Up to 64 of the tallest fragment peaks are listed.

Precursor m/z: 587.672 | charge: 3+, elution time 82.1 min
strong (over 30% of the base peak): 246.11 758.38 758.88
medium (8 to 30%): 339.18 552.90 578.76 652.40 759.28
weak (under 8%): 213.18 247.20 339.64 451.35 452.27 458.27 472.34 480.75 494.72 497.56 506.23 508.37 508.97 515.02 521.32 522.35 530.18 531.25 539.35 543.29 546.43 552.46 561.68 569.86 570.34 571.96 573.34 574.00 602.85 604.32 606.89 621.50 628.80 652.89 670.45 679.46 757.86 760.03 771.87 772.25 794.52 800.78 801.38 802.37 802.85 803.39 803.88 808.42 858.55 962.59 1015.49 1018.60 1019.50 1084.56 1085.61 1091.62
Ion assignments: b11(2+) = 758.38 | y2 = 246.11 | b9(2+) = 652.40 | b3(2+) = 339.18 | b8(2+) = 602.85 | b7(2+) = 546.43 | y5-H2O = 539.35 | y8 = 858.55 | y10 = 1084.56 | y4 = 458.27 | y6 = 670.45 | y7 = 801.38 | y10+i = 1085.61 | b7 = 1091.62
Proposed peptide: (+304.21)-RTDLIGMIVPDAR
Conf.: secure
Modifications: a TMTpro tag on the N-terminus; Theoretical neutral mass: 1759.9939 Da; Backbone bonds with an ion: 7 of 12; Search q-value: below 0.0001; Order not shown by the fragments: R1-D3, P10-D11, A12-R13

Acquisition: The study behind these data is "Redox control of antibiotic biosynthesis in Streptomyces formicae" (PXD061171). The specimen is from Streptomyces formicae. Recorded for this sample: material: whole-cell biomass; medium: SFM agar; time: 5 days growth. Protease used: trypsin. Instrument = Orbitrap Eclipse; fragmentation = CID. Fragment m/z values are accurate only to about 0.5.